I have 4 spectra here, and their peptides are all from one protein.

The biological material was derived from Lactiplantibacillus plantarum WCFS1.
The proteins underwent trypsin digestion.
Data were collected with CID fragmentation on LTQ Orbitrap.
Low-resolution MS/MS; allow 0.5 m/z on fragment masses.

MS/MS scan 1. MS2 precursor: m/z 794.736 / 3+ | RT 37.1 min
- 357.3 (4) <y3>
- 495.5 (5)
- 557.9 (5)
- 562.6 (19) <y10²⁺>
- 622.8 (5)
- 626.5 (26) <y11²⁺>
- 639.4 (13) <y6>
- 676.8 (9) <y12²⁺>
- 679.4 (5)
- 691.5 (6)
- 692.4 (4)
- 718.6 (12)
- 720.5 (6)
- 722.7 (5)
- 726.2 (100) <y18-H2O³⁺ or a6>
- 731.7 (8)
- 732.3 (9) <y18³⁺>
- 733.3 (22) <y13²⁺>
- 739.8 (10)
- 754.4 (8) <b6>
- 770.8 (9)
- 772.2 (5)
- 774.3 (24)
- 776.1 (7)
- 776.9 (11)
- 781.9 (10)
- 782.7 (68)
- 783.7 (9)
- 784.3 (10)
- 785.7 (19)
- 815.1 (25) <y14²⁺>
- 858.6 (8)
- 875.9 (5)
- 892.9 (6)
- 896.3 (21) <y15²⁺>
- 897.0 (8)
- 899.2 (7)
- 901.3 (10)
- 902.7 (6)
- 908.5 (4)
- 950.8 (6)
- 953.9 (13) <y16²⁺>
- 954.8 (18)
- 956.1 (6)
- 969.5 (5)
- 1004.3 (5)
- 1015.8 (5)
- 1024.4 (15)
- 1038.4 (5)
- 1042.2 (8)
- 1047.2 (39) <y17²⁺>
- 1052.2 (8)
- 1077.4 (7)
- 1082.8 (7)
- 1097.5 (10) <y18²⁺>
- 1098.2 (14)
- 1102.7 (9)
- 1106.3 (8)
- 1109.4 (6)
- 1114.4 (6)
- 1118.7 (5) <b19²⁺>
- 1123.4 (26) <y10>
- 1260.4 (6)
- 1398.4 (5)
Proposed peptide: TSTWDYYITKPSWNPNAPLK, almost certain

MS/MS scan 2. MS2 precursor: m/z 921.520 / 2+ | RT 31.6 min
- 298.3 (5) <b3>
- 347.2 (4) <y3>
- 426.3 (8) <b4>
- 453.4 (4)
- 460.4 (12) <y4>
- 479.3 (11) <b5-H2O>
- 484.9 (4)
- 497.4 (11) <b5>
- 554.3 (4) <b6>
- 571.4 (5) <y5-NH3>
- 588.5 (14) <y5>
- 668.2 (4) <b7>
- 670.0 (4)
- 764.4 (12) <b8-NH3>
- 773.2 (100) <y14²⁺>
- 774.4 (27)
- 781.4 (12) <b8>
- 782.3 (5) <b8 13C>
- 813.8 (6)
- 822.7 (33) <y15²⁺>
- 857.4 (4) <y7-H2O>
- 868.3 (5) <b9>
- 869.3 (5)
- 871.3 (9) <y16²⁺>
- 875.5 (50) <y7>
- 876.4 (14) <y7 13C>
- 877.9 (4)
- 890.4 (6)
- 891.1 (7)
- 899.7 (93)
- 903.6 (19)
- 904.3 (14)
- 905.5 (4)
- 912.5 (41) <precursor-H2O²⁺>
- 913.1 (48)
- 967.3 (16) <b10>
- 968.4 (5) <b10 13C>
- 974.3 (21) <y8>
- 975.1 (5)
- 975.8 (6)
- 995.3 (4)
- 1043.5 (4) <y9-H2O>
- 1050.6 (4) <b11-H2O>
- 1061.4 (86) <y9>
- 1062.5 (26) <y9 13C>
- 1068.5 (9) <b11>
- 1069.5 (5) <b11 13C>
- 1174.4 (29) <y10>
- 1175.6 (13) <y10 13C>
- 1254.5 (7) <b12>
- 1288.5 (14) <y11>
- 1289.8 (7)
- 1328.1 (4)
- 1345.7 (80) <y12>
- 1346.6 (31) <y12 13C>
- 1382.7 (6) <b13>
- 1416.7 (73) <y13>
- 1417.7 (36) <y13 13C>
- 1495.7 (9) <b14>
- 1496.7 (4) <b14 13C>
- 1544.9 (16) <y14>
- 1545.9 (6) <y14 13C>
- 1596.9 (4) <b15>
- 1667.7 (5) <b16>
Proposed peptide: TPVKAGNLSVTWQLTAR, almost certain

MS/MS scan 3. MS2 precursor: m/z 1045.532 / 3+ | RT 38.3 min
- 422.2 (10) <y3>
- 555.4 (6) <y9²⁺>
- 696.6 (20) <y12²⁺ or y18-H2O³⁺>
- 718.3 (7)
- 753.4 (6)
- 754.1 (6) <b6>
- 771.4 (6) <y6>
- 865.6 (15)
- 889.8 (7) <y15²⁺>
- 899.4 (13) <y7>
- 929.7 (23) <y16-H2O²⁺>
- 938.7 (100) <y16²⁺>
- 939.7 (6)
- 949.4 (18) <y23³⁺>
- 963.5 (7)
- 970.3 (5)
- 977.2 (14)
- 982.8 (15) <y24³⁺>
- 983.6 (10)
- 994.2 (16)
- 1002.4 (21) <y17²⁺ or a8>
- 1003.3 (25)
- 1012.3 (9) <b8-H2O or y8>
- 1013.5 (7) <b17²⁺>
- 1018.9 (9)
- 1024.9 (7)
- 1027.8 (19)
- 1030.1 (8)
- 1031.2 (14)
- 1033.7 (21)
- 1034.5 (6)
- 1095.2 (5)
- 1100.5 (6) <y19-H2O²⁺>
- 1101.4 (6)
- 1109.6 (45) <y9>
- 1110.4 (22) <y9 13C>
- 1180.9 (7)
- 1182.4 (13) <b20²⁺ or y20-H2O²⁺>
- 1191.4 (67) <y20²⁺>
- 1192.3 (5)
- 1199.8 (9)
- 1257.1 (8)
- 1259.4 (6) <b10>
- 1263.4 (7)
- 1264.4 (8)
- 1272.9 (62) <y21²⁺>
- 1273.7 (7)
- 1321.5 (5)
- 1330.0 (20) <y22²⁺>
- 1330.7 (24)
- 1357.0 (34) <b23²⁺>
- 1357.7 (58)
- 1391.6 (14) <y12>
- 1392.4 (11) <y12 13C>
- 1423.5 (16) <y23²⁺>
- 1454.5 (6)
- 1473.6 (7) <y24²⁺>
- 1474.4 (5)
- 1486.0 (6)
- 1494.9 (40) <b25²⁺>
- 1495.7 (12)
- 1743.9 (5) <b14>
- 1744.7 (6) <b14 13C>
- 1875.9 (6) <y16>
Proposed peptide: TSTWDYYITKPSWNPNAPLKFSDFKK, almost certain

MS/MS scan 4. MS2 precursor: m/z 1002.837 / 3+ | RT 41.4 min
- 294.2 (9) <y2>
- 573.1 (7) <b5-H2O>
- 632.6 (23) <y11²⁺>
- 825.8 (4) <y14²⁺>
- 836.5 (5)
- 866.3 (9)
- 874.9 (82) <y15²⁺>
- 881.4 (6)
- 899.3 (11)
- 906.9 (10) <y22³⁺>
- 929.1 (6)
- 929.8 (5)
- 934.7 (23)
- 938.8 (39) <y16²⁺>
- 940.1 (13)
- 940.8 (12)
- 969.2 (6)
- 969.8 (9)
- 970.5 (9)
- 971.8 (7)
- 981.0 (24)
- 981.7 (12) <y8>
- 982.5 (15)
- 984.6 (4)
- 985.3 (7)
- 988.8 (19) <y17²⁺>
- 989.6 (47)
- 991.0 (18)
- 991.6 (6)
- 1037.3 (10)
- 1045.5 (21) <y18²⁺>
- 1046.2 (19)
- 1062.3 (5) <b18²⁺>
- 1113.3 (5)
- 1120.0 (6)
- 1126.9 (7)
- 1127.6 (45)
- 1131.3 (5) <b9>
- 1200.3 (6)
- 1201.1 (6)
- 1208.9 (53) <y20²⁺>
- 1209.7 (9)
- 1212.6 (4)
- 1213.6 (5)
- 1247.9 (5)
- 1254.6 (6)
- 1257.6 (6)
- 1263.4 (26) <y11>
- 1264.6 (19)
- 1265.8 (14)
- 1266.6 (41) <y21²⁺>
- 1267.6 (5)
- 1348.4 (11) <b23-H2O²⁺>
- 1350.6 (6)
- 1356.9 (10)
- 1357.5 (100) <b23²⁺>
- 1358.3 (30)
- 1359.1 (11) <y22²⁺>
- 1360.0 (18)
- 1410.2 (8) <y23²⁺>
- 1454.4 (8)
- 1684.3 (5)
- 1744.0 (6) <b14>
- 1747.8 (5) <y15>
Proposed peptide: TSTWDYYITKPSWNPNAPLKFSDFK, almost certain

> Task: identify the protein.
Adherence protein, chitin-binding domain (lp_1697, F9UP60).

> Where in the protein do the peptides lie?
TPVKAGNLSVTWQLTAR (104-120), TSTWDYYITKPSWNPNAPLK (123-142), TSTWDYYITKPSWNPNAPLKFSDFK (123-147), TSTWDYYITKPSWNPNAPLKFSDFKK (123-148).

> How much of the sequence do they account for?
They cover 21% of the protein, 43 of its 201 residues.